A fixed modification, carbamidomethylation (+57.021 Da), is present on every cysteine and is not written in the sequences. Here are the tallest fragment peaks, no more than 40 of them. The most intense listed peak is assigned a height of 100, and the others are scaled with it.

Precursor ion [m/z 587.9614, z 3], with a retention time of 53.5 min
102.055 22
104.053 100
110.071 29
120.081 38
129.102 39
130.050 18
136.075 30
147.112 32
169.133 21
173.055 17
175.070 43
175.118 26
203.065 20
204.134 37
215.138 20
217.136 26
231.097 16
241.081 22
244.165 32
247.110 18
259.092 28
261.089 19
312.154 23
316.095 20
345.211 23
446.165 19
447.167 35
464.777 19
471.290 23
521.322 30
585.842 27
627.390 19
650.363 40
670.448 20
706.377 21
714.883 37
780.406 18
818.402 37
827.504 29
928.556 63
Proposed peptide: DSMEEELTSLRPAVGK, probability 0.99
Mods: none | Calculated mass: 1760.8615 Da | Intensity explained: 64% | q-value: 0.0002 | From protein: GRIP and coiled-coil domain-containing protein 2-like (LOC116301995, A0A6P8IJG5) | Residues: 776-791 | Measured neutral mass: 1760.862 Da | Order not fixed by the main ion series: D1-S2, S9-L10, P12-V14
Peaks accounted for: 147.112 y1 +K | 204.134 y2 +G | 471.290 y5 +PAV | 627.390 y6 +R | 827.504 y8 +SL | 928.556 y9 +T | 464.777 y9(2+) | 521.322 y10(2+) +L | 585.842 y11(2+) +E | 650.363 y12(2+) +E | 714.883 y13(2+) +E | 780.406 y14(2+) +M | 203.065 b2 +DS | 129.102 y1-H2O | 706.377 y13-NH3(2+) | 316.095 b3-H2O | 175.070 a2 | 215.138 int. LT | 231.097 int. EE-CO | 241.081 int. EE-H2O | 259.092 int. EE | 261.089 int. ME | 102.055 immonium E | 104.053 immonium M

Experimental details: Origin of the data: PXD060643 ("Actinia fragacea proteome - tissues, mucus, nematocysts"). Taxon: Actinia fragacea. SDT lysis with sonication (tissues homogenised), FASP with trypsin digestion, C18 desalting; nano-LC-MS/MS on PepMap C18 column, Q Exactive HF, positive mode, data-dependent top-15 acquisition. Sample conditions: extract: SDT buffer protein extract, trypsin digest. Protein cleavage by trypsin. The data come from Q Exactive HF.